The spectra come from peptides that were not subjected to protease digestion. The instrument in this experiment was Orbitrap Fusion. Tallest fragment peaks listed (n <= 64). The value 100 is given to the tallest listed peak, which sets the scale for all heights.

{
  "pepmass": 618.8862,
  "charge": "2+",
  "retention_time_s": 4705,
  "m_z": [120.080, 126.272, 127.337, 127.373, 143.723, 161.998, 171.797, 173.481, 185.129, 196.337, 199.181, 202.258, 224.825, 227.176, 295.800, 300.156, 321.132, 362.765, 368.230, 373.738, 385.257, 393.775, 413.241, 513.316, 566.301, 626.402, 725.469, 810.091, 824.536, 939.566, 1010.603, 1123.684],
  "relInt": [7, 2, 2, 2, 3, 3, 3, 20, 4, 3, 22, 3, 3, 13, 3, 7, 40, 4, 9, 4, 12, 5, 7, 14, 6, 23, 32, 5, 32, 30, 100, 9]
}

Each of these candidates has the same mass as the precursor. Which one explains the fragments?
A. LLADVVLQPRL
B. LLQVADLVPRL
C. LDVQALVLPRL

A - LLADVVLQPRL.

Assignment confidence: very high
Assignments: {"185.129": "int(LA)", "199.181": "a2", "227.176": "b2", "300.156": "int(LAD)", "368.230": "y3-NH3", "385.257": "y3", "413.241": "b4", "513.316": "y4", "626.402": "y5", "725.469": "y6", "824.536": "y7", "939.566": "y8", "1010.603": "y9", "1123.684": "y10"}